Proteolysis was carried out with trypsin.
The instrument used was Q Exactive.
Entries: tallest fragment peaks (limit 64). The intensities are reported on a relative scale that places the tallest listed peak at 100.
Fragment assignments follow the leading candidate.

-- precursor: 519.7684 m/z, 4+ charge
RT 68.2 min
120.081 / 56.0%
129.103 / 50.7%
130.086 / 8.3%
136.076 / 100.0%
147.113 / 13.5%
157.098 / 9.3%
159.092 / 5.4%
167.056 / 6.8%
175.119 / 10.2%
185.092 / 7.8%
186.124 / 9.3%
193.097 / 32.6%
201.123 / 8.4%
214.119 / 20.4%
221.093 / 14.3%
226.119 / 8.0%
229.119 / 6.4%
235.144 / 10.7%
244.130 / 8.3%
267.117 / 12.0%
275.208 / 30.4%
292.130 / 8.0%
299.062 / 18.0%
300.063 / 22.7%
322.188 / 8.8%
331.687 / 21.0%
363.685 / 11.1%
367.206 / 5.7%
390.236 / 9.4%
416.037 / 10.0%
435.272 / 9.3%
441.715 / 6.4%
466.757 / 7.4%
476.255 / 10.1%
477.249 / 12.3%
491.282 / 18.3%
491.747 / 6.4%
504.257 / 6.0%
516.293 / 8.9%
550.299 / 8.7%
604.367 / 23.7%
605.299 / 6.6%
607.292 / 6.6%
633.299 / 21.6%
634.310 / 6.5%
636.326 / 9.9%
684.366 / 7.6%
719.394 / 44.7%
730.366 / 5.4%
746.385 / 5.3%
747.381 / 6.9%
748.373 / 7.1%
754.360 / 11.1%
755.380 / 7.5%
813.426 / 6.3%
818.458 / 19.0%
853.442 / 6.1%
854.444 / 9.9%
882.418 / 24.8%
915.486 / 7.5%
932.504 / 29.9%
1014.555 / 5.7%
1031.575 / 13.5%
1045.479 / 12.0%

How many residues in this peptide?
Residue count: 18.

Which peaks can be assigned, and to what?
y1 +K (147.113), y2 +K (275.208), y3 +D (390.236), y4 +T (491.282), y5 +L (604.367), y6 +D (719.394), y7 +V (818.458), y8 +N (932.504), y8^2 (466.757), y9 +V (1031.575), y9^2 (516.293), b5 (607.292), b6 +F (754.360), b8 +AG (882.418), b8^2 (441.715), b9 +Y (1045.479), y1-18 (129.103), y1-17 (130.086), y8-17 (915.486), y9-17 (1014.555), a2 (267.117), int(PS-28) (157.098), int(PS) (185.092), int(VN-28) (186.124), int(GY-28) (193.097), int(DL-28) (201.123), int(VN) (214.119), int(GY) (221.093), int(DL) (229.119), int(DK) (244.130), int(AGY) (292.130), imm F (120.081), imm Y (136.076)

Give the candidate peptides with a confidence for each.
M(ox)FKPSFAGYVNVDLTDKK
Match confidence: confident, 99%
Probable second peptide in the scan: ARFEELNM(ox)DLFR (3+, m/z 519.59): y1 (175.119), y2 (322.188), y3 (435.272), b4 (504.257), y4 (550.299), b5 (633.299), b6 (746.385)